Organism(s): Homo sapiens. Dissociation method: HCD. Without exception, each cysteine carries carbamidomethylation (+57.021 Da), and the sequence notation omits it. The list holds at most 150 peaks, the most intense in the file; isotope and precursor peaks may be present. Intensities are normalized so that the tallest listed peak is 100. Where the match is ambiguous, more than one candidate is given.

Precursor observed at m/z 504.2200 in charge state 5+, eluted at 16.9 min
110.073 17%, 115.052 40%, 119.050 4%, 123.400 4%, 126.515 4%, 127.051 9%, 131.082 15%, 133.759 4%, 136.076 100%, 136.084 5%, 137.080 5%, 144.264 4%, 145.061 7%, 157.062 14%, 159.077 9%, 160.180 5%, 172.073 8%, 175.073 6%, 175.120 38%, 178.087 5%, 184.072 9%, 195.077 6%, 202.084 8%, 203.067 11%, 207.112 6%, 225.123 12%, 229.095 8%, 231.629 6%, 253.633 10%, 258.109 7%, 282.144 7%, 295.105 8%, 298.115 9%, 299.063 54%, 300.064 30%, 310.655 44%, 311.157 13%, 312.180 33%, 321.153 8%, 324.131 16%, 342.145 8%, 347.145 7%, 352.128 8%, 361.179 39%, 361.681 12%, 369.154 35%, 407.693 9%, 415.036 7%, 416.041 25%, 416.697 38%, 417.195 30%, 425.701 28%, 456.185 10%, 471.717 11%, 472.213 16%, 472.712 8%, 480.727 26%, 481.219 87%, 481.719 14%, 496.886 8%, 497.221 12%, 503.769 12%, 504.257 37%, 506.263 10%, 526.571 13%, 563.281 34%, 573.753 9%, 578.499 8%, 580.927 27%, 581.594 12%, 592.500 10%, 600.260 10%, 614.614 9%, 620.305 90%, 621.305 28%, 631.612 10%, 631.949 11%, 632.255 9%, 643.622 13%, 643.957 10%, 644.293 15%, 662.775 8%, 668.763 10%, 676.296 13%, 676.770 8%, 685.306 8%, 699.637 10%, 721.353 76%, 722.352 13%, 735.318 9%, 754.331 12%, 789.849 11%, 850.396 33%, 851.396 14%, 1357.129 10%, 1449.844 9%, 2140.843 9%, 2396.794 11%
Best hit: GGGGSASDSTYAHGNGYQETGGGHHR
Assignment confidence: near certain
Elemental formula: C101H145N37O40
Calculated mass: 2516.0450 Da
Error: +7.4 ppm
Backbone bonds with an ion: 16 of 25
Taxon: Homo sapiens
Order not shown by the fragments: S5-D8, A12-H13, G14-Q18
Annotated peaks: 110.073 is immonium H, 115.052 is b2, 127.051 is internal-GS-H2O, 131.082 is internal-SA-CO, 136.076 is immonium Y, 137.080 is immonium Y 13C, 145.061 is internal-GS, 159.077 is internal-SA, 172.073 is b3, 175.073 is internal-SD-CO, 175.120 is y1, 184.072 is internal-GGS-H2O, 202.084 is internal-GGS, 203.067 is internal-SD, 225.123 is y3^2+, 229.095 is b4, 253.633 is y4^2+, 258.109 is internal-QE, 282.144 is y5^2+, 298.115 is b5-H2O, 310.655 is y6^2+, 311.157 is y6^2+ 13C, 312.180 is y2, 361.179 is y7^2+, 361.681 is y7^2+ 13C, 369.154 is b6-H2O, 416.697 is y8-H2O^2+, 417.195 is y8-H2O^2+ 13C, 425.701 is y8^2+, 456.185 is b7-H2O, 480.727 is y9-H2O^2+, 481.219 is y9-NH3^2+, 481.719 is y9-NH3^2+ 13C, 506.263 is y4, 526.571 is y15^3+, 563.281 is y5, 580.927 is y16^3+, 614.614 is y17^3+, 620.305 is y6, 621.305 is y6 13C, 643.622 is y18^3+, 643.957 is y18^3+ 13C, 644.293 is y18^3+ 13C2, 676.296 is y13-H2O^2+, 685.306 is y13^2+, 721.353 is y7, 722.352 is y7 13C, 850.396 is y8, 851.396 is y8 13C